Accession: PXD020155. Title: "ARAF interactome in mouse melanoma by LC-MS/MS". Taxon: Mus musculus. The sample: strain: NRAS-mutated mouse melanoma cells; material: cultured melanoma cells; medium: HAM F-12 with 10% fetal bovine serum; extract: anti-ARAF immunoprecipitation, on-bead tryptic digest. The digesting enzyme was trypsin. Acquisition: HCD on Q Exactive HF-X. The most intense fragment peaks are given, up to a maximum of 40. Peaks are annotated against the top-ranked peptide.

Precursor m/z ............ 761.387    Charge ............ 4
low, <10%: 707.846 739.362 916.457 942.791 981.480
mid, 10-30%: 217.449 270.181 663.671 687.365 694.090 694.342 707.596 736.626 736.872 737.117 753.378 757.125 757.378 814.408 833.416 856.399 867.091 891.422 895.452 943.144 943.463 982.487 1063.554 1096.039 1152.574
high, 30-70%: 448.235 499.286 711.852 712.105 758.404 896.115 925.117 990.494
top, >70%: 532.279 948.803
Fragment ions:
| m/z | ion |
|---|---|
| 499.29 | y5 |
| 687.37 | y7 |
| 758.40 | y8 |
| 895.45 | y9 |
| 448.24 | y9²⁺ |
| 1063.55 | y11 |
| 532.28 | y11²⁺ |
| 663.67 | y20³⁺ |
| 1096.04 | y22²⁺ |
| 1152.57 | y23²⁺ |
| 814.41 | y24³⁺ |
| 833.42 | y25³⁺ |
| 867.09 | y26³⁺ |
| 896.12 | y27³⁺ |
| 925.12 | y28³⁺ |
| 694.09 | y28⁴⁺ |
| 948.80 | y29³⁺ |
| 711.85 | y29⁴⁺ |
| 270.18 | b3 |
| 739.36 | b8 |
| 990.49 | b20²⁺ |
| 981.48 | b20-H2O²⁺ |
| 757.13 | precursor-NH3⁴⁺ |
| 694.34 | y28⁴⁺+i |
| 712.11 | y29⁴⁺+i |
| 757.38 | precursor-NH3⁴⁺+i |
Rank 1: VVASSTGHLSDSSRGPPTKDPAHASTPPGTK
Match confidence: 90%
Modifications: none | Calculated monoisotopic mass: 3041.5166 Da | Matched intensity: 78% | Backbone bonds with an ion: 14 of 30 | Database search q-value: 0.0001